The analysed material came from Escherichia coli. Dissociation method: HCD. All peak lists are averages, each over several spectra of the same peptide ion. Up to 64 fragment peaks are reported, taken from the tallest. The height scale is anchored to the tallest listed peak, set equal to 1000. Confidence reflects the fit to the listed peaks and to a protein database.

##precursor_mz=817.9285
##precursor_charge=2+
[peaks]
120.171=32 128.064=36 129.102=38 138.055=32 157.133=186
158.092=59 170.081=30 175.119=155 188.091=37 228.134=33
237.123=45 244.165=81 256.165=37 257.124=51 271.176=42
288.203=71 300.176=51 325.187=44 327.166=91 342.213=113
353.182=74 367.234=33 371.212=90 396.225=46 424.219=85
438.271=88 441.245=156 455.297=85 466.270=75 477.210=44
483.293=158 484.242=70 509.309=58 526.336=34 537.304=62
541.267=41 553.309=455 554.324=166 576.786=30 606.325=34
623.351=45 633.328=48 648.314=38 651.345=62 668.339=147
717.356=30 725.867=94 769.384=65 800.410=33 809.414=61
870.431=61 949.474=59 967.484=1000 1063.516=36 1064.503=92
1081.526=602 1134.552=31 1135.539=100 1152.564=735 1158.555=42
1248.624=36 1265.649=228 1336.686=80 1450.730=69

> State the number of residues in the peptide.
It contains 15 residues.

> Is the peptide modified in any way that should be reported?
Yes: deamidation on N11.

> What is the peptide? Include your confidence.
AINALANPTTN(+0.98)SYKR
Probability correct: 99%

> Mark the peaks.
157.133 a_2, 158.092 y_1-NH3, 175.119 y_1, 228.134 IN internal, 256.165 ALA internal, 271.176 a_3, 353.182 b_4-NH3, 396.225 LANP internal, 455.297 a_5, 483.293 b_5, 484.242 y_8^2, 526.336 a_6, 537.304 b_6-NH3, 541.267 y_9^2, 553.309 y_4, 554.324 b_6, 576.786 y_10^2, 633.328 y_11^2, 651.345 b_7-NH3, 668.339 y_5, 717.356 y_13-NH3^2, 725.867 y_13^2, 769.384 y_6, 809.414 prec-NH3^2, 870.431 y_7, 1063.516 y_9-H2O, 1081.526 y_9, 1134.552 y_10-H2O, 1135.539 y_10-NH3, 1152.564 y_10, 1248.624 y_11-NH3, 1265.649 y_11, 1336.686 y_12, 1450.730 y_13

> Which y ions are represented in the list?
y1, y4, y5, y6, y7, y8, y9, y10, y11, y12 and y13.

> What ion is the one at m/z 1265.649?
m/z 1265.649 is identified as y_11, representing the last 11 residues (LANPTTNSYKR), charge 1+.

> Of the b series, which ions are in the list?
b5 and b6.